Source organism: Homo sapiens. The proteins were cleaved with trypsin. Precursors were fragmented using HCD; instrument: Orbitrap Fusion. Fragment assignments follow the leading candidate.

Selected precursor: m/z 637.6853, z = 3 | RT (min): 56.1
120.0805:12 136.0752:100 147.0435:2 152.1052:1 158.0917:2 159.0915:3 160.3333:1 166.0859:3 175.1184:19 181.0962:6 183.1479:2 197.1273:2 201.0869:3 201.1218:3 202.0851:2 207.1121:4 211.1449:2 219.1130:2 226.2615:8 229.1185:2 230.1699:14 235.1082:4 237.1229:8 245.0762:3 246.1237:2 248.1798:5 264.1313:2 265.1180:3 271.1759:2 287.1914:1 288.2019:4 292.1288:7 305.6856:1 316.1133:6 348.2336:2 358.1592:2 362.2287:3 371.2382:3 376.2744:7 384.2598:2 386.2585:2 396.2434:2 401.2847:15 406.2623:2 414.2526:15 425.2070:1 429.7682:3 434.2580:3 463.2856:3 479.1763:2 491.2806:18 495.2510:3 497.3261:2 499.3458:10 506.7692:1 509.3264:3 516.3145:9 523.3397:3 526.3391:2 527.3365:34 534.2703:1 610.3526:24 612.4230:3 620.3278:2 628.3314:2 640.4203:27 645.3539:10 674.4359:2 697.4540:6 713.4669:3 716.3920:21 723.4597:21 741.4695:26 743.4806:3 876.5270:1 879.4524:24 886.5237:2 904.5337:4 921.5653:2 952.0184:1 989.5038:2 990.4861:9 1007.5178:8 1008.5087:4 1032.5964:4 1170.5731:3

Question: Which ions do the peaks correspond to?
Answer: {"y1": 175.1184, "y2": 288.2019, "y3": 401.2847, "y4": 516.3145, "y5": 645.3539, "y6": 716.3920, "y7": 879.4524, "y8": 1007.5178, "y9": 1170.5731, "b2": 414.2526, "b3": 527.3365, "b4": 640.4203, "b5": 741.4695, "b6": 904.5337, "b7": 1032.5964, "y1-NH3": 158.0917, "y2-NH3": 271.1759, "y3-NH3": 384.2598, "y5-NH3": 628.3314, "y8-H2O": 989.5038, "y8-NH3": 990.4861, "y8-H2O^2": 495.2510, "b2-H2O": 396.2434, "b3-H2O": 509.3264, "b5-H2O": 723.4597, "b6-H2O": 886.5237, "a2": 386.2585, "a3": 499.3458, "a4": 612.4230, "int(AE)": 201.0869, "int(SI)": 201.1218, "int(YA-CO)": 207.1121, "int(DL)": 229.1185, "int(YA)": 235.1082, "int(TY-CO)": 237.1229, "int(ED)": 245.0762, "int(YQ-CO)": 264.1313, "int(TY)": 265.1180, "int(YQ)": 292.1288, "int(AED)": 316.1133, "int(EDL)": 358.1592, "int(YAED)": 479.1763, "immonium Y": 136.0752, "intact tag": 230.1699}

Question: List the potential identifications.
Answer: [TMT6plex]-PSILTYQYAEDLIR [99%]

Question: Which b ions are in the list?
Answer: b2, b3, b4, b5, b6 and b7.

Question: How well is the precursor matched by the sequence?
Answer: Taking 637.6857 as the calculated m/z, the error equals -0.6 ppm.

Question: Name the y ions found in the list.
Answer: y1, y2, y3, y4, y5, y6, y7, y8 and y9.